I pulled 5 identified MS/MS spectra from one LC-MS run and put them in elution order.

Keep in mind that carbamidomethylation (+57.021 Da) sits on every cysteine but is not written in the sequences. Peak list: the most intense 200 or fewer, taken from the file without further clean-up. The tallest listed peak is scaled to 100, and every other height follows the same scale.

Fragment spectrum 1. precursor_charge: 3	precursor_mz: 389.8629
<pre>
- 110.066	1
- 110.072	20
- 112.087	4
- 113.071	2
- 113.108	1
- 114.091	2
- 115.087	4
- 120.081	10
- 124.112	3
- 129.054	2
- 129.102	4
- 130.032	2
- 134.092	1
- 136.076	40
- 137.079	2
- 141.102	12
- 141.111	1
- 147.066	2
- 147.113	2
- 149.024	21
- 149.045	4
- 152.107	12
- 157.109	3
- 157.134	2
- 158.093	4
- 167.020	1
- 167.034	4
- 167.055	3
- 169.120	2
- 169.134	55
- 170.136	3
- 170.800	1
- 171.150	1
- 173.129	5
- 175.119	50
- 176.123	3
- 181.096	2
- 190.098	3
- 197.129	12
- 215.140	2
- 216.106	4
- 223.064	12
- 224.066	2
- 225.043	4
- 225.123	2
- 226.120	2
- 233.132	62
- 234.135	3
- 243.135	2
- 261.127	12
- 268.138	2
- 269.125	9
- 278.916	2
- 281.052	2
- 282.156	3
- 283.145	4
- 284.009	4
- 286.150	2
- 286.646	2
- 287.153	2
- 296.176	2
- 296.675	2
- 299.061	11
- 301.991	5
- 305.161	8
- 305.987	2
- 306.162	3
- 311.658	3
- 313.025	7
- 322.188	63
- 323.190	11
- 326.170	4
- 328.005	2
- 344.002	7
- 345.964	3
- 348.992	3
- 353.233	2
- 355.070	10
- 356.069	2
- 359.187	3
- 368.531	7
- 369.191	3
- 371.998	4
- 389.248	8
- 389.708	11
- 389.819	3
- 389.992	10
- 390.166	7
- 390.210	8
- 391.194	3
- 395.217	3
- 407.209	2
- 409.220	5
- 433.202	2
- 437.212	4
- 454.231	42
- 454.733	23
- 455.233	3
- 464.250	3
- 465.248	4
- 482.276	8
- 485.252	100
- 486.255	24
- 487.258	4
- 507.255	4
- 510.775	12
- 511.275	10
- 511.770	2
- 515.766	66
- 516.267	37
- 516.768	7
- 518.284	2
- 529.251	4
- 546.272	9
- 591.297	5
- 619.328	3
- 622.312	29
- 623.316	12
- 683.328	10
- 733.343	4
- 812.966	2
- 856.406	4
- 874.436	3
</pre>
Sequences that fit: {"M(ox)IERHYFR": "secure, 99%"}
Calculated monoisotopic mass: 1166.5655 Da
Annotated peaks: 485.252 -> y3; 322.188 -> y2; 233.132 -> a2; 175.119 -> y1; 454.231 -> y6^2; 136.076 -> imm. Y; 622.312 -> y4; 486.255 -> y3 M+1; 454.733 -> y6^2 M+1; 110.072 -> imm. H; 261.127 -> b2; 623.316 -> y4 M+1; 197.129 -> b2-64; 510.775 -> y7^2; 323.190 -> y2 M+1; 511.275 -> y7^2 M+1; 120.081 -> imm. F; 683.328 -> b5; 546.272 -> b4; 305.161 -> y2-17; 482.276 -> b4-64; 368.531 -> precursor-64^3; 487.258 -> y3 M+2; 326.170 -> b3-64; 158.093 -> y1-17; 112.087 -> imm. R-17; 619.328 -> b5-64; 306.162 -> y2-17 M+1; 234.135 -> a2 M+1; 311.658 -> y4^2; 176.123 -> y1 M+1; 157.109 -> y1-18; 455.233 -> y6^2 M+2; 215.140 -> int(IE-28); 137.079 -> imm. Y M+1; 225.123 -> int(IE-18); 286.150 -> int(ER); 243.135 -> int(IE)

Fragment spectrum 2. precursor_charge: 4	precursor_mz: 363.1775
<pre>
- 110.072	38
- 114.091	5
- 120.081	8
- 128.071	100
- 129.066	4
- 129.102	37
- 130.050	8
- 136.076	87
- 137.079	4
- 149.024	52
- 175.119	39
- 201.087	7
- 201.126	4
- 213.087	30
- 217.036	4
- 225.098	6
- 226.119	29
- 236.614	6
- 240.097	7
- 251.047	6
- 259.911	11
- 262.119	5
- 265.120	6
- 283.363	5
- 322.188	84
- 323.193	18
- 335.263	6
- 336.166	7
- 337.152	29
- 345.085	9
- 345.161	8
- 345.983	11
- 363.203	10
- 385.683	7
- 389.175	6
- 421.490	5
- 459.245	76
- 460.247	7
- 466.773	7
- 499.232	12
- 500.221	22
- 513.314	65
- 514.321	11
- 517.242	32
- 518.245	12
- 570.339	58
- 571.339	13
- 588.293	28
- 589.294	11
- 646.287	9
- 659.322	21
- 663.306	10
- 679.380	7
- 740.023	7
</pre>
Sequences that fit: {"QNKYEQAEHFR": "secure, 99%"}
Calculated monoisotopic mass: 1448.6797 Da
Annotated peaks: 136.076 -> imm. Y; 322.188 -> y2; 459.245 -> y3; 175.119 -> y1; 110.072 -> imm. H; 517.242 -> b4-17; 588.293 -> y4; 659.322 -> y5; 323.193 -> y2 M+1; 518.245 -> b4-17 M+1; 589.294 -> y4 M+1; 663.306 -> b5; 646.287 -> b5-17; 120.081 -> imm. F; 385.683 -> y6-17^2; 201.087 -> int(AE); 460.247 -> y3 M+1; 225.098 -> b2-18; 137.079 -> imm. Y M+1

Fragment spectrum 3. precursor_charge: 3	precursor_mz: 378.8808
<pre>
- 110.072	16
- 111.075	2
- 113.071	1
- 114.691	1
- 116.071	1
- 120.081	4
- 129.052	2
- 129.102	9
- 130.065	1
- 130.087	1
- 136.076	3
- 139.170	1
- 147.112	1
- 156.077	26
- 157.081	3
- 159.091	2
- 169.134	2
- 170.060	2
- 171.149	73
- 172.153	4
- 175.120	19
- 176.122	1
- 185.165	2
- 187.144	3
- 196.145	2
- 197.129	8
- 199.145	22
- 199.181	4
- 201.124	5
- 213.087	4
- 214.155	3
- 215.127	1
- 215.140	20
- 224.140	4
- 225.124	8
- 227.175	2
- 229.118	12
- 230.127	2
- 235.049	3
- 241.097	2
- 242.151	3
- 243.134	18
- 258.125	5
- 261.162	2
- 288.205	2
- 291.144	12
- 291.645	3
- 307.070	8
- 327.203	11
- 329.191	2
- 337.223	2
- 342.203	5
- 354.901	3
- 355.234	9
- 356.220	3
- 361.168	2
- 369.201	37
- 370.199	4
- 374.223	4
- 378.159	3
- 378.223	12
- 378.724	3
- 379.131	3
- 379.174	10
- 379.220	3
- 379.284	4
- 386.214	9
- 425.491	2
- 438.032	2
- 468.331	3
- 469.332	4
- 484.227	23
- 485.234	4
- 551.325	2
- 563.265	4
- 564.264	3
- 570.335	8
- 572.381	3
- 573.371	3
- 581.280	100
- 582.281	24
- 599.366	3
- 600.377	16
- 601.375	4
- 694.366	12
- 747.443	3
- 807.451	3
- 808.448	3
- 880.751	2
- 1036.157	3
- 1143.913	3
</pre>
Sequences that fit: {"VVQ(deam)LLPDGHR": "probable, 95%"}
Calculated monoisotopic mass: 1133.6193 Da
Annotated peaks: 581.280 -> y5; 171.149 -> a2; 369.201 -> y3; 582.281 -> y5 M+1; 484.227 -> y4; 199.145 -> b2; 215.140 -> int(Q(deam)L-28); 175.120 -> y1; 243.134 -> int(Q(deam)L); 110.072 -> imm. H; 229.118 -> int(VQ(deam)); 291.144 -> y5^2; 694.366 -> y6; 201.124 -> int(VQ(deam)-28); 342.203 -> int(VQ(deam)L); 199.181 -> int(LL-28); 213.087 -> int(PD); 485.234 -> y4 M+1; 563.265 -> y5-18; 172.153 -> a2 M+1; 356.220 -> int(Q(deam)LL); 291.645 -> y5^2 M+1; 808.448 -> y7 M+1; 807.451 -> y7; 564.264 -> y5-18 M+1; 111.075 -> imm. H M+1; 227.175 -> int(LL); 176.122 -> y1 M+1

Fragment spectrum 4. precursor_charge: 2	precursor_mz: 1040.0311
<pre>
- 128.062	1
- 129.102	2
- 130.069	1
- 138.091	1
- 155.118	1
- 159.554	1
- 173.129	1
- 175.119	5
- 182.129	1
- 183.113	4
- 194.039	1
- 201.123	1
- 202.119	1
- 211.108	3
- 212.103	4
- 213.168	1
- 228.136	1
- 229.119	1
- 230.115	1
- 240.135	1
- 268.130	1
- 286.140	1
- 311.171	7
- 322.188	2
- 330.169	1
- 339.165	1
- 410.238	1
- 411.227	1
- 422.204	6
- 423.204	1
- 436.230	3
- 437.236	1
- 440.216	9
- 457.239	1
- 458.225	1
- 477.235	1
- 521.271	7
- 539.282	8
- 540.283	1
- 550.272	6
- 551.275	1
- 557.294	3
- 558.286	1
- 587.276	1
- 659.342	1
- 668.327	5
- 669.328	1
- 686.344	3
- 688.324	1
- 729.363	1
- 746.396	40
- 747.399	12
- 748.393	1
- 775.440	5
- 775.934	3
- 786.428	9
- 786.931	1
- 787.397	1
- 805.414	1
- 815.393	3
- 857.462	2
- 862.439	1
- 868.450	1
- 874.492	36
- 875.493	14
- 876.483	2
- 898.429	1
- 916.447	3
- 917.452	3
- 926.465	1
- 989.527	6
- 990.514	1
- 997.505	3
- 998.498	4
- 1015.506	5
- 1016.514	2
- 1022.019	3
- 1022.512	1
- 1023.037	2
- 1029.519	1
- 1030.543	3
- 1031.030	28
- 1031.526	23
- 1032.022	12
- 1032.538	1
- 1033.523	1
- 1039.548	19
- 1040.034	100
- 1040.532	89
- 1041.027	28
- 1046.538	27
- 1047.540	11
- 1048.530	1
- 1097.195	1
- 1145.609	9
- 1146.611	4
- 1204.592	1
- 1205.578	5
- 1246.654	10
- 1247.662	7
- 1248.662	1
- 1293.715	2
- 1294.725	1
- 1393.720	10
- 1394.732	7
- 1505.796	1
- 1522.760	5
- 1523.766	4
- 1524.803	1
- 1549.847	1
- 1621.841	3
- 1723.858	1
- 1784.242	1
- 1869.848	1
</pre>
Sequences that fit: {"Q(deam)VGATVEFTVGDKPVNNFR": "secure, 99%"}
Calculated monoisotopic mass: 2078.0433 Da
Annotated peaks: 1040.034 -> precursor^2; 1040.532 -> precursor^2 M+1; 746.396 -> y6; 874.492 -> y7; 1041.027 -> precursor^2 M+2; 1031.030 -> precursor-18^2; 1046.538 -> y9; 1031.526 -> precursor-18^2 M+1; 875.493 -> y7 M+1; 747.399 -> y6 M+1; 1032.022 -> precursor-18^2 M+2; 1047.540 -> y9 M+1; 1246.654 -> y11; 1393.720 -> y12; 1145.609 -> y10; 440.216 -> b5-18; 539.282 -> b6-18; 1247.662 -> y11 M+1; 1394.732 -> y12 M+1; 311.171 -> int(PVN); 550.272 -> y4; 989.527 -> y8; 1522.760 -> y13; 175.119 -> y1; 1015.506 -> b10-18; 668.327 -> b7-18; 1205.578 -> b12; 1146.611 -> y10 M+1; 212.103 -> int(GAT-18); 1523.766 -> y13 M+1; 211.108 -> b2-18; 686.344 -> b7; 916.447 -> b9-18; 917.452 -> b9-18 M+1; 815.393 -> b8-18; 436.230 -> y3; 557.294 -> b6; 1621.841 -> y14; 857.462 -> y7-17; 322.188 -> y2; 1016.514 -> b10-18 M+1; 540.283 -> b6-18 M+1; 1029.519 -> y9-17; 1033.523 -> b10; 201.123 -> a2; 458.225 -> b5; 339.165 -> b4-18; 551.275 -> y4 M+1; 1248.662 -> y11 M+2; 229.119 -> b2; 268.130 -> b3-18; 729.363 -> y6-17; 228.136 -> int(VGA); 669.328 -> b7-18 M+1; 230.115 -> int(GAT); 477.235 -> int(TVEF); 437.236 -> y3 M+1; 330.169 -> int(TVE); 286.140 -> b3

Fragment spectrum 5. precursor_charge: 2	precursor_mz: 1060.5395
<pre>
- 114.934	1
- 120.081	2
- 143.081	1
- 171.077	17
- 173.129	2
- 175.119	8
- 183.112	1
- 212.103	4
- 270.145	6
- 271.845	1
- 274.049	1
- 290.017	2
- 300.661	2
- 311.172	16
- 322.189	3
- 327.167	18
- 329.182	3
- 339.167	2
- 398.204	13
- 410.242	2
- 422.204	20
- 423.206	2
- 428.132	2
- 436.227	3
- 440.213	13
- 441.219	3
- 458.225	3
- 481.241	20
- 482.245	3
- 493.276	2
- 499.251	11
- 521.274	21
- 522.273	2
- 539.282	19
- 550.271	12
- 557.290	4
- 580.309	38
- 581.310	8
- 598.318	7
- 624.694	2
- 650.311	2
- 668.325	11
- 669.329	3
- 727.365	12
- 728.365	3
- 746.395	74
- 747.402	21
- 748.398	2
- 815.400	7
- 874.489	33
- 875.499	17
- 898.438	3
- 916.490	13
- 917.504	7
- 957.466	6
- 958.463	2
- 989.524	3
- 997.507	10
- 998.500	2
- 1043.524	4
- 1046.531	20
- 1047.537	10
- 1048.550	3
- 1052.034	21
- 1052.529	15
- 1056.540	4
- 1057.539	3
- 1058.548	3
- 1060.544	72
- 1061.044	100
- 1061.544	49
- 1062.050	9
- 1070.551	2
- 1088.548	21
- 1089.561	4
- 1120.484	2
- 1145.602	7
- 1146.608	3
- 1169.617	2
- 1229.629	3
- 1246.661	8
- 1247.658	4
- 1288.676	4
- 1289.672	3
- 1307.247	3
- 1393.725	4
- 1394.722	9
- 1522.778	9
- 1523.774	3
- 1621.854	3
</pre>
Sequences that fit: {"(ac)-QVGATVEFTVGDKPVNNFR": "secure, 99%"}
Calculated monoisotopic mass: 2119.0698 Da
Annotated peaks: 1061.044 -> precursor^2 M+1; 746.395 -> y6; 1060.544 -> precursor^2; 1061.544 -> precursor^2 M+2; 580.309 -> b6-18; 874.489 -> y7; 747.402 -> y6 M+1; 1052.034 -> precursor-17^2; 1046.531 -> y9; 481.241 -> b5-18; 327.167 -> b3; 171.077 -> b1; 875.499 -> y7 M+1; 311.172 -> int(PVN); 1052.529 -> precursor-17^2 M+1; 398.204 -> b4; 727.365 -> b7; 550.271 -> y4; 499.251 -> b5; 1047.537 -> y9 M+1; 1062.050 -> precursor^2 M+3; 1522.778 -> y13; 1246.661 -> y11; 581.310 -> b6-18 M+1; 175.119 -> y1; 598.318 -> b6; 1145.602 -> y10; 270.145 -> b2; 957.466 -> b9-18; 1247.658 -> y11 M+1; 1056.540 -> b10-18; 1393.725 -> y12; 482.245 -> b5-18 M+1; 1523.774 -> y13 M+1; 728.365 -> b7 M+1; 1146.608 -> y10 M+1; 436.227 -> y3; 1057.539 -> b10-18 M+1; 1621.854 -> y14; 329.182 -> int(VGAT); 322.189 -> y2; 1229.629 -> y11-17; 1058.548 -> b10-18 M+2; 989.524 -> y8; 958.463 -> b9-18 M+1; 120.081 -> imm. F; 143.081 -> a1

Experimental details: Organism: Homo sapiens. Proteolysis was carried out with trypsin. Fragmentation used: HCD.